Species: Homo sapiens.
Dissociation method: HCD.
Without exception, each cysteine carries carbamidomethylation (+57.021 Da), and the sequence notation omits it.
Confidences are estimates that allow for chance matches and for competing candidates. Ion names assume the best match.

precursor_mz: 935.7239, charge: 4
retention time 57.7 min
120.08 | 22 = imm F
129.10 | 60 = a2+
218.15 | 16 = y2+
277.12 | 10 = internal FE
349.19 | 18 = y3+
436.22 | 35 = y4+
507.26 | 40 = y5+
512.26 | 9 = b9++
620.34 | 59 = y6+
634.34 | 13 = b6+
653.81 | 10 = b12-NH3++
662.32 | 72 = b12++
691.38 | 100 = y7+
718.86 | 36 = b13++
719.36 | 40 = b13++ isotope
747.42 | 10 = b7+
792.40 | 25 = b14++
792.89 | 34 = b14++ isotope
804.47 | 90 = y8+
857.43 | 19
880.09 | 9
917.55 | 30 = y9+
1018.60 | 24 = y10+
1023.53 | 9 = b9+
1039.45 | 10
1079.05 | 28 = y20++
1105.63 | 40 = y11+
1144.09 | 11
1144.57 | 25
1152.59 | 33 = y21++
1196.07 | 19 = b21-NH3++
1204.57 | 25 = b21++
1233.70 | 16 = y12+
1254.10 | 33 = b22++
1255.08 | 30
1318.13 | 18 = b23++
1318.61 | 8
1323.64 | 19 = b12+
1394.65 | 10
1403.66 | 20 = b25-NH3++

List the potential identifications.
GVKPHDIFEANDLFENTNHTQVQSTLLALASMAK
Confidence in the match: firm, 99%
Competing matches: none

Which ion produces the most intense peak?
The ion at m/z 691.38 is y7+, corresponding to the last 7 residues (ALASMAK), charge 1+.

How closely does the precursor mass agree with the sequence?
The m/z calculates to 935.7242, so the error is -0.3 ppm.

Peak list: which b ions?
b6, b7, b9, b12, b13, b14, b21, b22 and b23.

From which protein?
Calponin-1 (CNN1, P51911), residues 99 to 132.